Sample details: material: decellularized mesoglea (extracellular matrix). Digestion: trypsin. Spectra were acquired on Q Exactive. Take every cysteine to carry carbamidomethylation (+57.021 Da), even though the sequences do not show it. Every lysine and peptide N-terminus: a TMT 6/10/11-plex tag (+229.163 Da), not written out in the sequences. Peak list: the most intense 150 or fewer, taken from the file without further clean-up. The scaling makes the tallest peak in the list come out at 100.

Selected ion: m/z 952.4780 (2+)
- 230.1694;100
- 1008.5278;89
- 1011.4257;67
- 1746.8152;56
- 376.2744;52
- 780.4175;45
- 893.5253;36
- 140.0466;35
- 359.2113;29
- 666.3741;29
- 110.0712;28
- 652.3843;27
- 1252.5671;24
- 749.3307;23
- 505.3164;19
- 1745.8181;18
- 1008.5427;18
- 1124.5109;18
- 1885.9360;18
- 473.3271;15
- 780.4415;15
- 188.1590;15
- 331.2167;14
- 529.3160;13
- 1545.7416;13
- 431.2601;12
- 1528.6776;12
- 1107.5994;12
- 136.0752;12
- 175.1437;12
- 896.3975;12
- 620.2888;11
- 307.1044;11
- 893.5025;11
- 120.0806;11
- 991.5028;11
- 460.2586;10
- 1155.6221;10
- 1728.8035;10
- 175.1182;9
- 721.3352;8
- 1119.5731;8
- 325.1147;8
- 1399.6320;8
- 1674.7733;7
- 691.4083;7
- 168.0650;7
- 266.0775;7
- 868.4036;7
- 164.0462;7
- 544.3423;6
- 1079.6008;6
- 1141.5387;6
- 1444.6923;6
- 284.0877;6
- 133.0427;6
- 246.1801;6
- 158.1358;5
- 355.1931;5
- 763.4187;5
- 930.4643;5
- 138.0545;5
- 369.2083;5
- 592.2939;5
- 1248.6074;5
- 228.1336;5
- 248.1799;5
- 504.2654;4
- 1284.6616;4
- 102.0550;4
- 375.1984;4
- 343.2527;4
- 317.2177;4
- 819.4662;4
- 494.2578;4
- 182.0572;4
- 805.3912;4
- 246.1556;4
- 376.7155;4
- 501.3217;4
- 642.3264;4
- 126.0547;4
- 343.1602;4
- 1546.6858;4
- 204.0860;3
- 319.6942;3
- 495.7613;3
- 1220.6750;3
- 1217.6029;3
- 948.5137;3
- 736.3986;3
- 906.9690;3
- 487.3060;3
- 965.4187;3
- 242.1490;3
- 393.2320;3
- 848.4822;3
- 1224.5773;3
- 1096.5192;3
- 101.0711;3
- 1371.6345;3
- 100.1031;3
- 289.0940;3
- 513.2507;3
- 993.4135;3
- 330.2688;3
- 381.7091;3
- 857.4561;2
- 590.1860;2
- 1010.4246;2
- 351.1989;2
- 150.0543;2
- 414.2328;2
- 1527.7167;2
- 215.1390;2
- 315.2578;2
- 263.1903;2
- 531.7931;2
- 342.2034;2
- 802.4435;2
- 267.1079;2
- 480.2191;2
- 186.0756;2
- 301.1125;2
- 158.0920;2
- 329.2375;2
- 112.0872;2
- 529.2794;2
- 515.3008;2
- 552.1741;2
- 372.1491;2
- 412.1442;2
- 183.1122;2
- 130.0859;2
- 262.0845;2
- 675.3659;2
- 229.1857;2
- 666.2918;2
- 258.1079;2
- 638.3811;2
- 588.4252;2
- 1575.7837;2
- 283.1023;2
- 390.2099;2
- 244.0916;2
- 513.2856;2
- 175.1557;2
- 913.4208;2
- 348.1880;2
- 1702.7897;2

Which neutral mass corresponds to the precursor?
Using (m/z − 1.00728) × 2, the mass is 1902.941 Da.

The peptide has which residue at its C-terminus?
Lysine, i.e. K.

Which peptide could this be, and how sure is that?
ETCEFDLQFEK (0.99)

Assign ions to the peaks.
101.0711 -> imm. Q; 102.0550 -> imm. E; 120.0806 -> imm. F; 133.0427 -> imm. C(cam); 230.1694 -> tag ion; 331.2167 -> a1; 359.2113 -> b1; 376.2744 -> y1; 460.2586 -> b2; 487.3060 -> y2-H2O; 505.3164 -> y2; 552.1741 -> internal CEFD; 592.2939 -> a3; 620.2888 -> b3; 652.3843 -> y3; 721.3352 -> a4; 749.3307 -> b4; 763.4187 -> y4-NH3; 780.4415 -> y4; 868.4036 -> a5; 893.5253 -> y5; 896.3975 -> b5; 993.4135 -> b6-H2O; 1011.4257 -> b6; 1096.5192 -> a7; 1124.5109 -> b7; 1155.6221 -> y7; 1224.5773 -> a8; 1252.5671 -> b8; 1284.6616 -> y8; 1371.6345 -> a9; 1399.6320 -> b9; 1444.6923 -> y9; 1527.7167 -> y10-H2O; 1528.6776 -> b10; 1545.7416 -> y10

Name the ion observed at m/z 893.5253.
The peak at m/z 893.5253 is the ion y5, which here means the last 5 residues (LQFEK), charge 1+.

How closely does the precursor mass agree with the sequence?
Calc. m/z 952.4792, error -1.3 ppm.